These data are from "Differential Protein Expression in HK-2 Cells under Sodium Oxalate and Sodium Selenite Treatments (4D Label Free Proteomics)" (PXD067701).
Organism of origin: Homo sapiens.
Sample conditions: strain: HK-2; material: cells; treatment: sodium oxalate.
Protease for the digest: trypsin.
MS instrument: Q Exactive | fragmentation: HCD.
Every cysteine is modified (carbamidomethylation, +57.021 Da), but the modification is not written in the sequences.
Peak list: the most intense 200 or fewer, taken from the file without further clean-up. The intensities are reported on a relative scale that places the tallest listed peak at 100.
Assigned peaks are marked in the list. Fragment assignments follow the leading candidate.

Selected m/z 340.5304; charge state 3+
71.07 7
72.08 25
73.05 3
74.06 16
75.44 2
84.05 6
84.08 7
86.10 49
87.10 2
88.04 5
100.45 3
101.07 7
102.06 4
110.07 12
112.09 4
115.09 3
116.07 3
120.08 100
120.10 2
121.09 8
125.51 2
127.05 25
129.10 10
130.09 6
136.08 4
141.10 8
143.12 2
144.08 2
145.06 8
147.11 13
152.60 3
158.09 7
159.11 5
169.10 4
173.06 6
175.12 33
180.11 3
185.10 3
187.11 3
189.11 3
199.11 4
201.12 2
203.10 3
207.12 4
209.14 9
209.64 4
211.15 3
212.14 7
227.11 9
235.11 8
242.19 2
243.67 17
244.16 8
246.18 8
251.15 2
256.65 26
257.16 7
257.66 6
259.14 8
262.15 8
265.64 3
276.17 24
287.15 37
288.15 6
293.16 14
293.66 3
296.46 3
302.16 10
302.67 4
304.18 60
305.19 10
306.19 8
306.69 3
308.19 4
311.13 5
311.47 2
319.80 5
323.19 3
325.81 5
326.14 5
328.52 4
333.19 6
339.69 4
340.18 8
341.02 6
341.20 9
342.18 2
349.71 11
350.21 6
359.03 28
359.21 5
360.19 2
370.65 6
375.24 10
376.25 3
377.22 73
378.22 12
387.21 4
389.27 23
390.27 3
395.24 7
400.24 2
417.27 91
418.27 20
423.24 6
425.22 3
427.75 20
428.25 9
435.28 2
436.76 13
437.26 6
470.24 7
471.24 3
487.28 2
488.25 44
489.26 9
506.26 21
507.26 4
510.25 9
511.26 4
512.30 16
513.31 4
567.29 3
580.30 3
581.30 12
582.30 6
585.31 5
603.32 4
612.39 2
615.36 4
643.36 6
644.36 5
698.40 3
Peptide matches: no confident match
Measured neutral mass: 1018.569 Da